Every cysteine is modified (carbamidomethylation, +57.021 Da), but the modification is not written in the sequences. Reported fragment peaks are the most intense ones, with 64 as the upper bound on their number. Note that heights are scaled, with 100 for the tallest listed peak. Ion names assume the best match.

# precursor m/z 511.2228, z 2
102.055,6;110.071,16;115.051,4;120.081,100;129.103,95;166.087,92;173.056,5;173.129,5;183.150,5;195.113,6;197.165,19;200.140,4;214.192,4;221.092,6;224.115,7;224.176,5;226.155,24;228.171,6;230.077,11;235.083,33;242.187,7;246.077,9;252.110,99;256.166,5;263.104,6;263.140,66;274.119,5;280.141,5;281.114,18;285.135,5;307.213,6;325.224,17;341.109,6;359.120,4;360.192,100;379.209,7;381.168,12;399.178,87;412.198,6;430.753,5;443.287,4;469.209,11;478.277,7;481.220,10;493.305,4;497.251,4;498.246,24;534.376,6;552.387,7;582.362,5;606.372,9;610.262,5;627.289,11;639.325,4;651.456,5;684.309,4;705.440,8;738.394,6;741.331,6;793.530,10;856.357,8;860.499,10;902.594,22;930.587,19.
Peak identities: [(166.087, "y1"), (281.114, "y2"), (252.110, "b2"), (399.178, "b3"), (498.246, "b4"), (627.289, "b5"), (684.309, "b6"), (741.331, "b7"), (856.357, "b8"), (263.104, "y2-H2O"), (235.083, "b2-NH3"), (381.168, "b3-H2O"), (481.220, "b4-NH3"), (610.262, "b5-NH3"), (224.115, "a2"), (115.051, "internal GG"), (173.056, "internal GD"), (230.077, "internal GGD"), (285.135, "internal HF"), (359.120, "internal EGGD"), (102.055, "imm. E"), (110.071, "imm. H"), (120.081, "imm. F")]
Candidates, best first:
1. NHFVEGGDF | almost certain, 99%
Modified residues: none; Formula: C46H60N12O15; Mass error: +0.9 ppm; Share of listed intensity explained: 50%; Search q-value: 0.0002; Source protein: Large ribosomal subunit protein uL30 (rpl-7, O01802); Protein positions: 221-229; Taxon: Caenorhabditis elegans; Peptide ends: one end was not made by the enzyme

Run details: The sample was sourced from Caenorhabditis elegans. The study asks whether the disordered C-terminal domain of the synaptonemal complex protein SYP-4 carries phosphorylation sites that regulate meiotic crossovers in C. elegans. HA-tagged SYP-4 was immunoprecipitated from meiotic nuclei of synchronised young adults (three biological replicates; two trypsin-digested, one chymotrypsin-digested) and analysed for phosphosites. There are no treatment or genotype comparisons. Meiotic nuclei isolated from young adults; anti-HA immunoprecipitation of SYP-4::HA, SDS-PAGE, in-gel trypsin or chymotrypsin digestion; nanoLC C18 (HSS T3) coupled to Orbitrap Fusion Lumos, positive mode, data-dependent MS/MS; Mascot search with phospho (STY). Conditions of this sample: strain: syp-4::ha(ie29); gfp::cosa-1(meIs8); genotype: HA-tagged SYP-4, GFP-tagged COSA-1; material: meiotic nuclei from germline; time: young adult (48 hours after L1); medium: peptone-enriched nematode growth medium with E. coli OP50; treatment: bait: anti-HA antibody (SYP-4::HA); extract: anti-HA immunoprecipitation, in-gel digestion. Proteins were digested with chymotrypsin.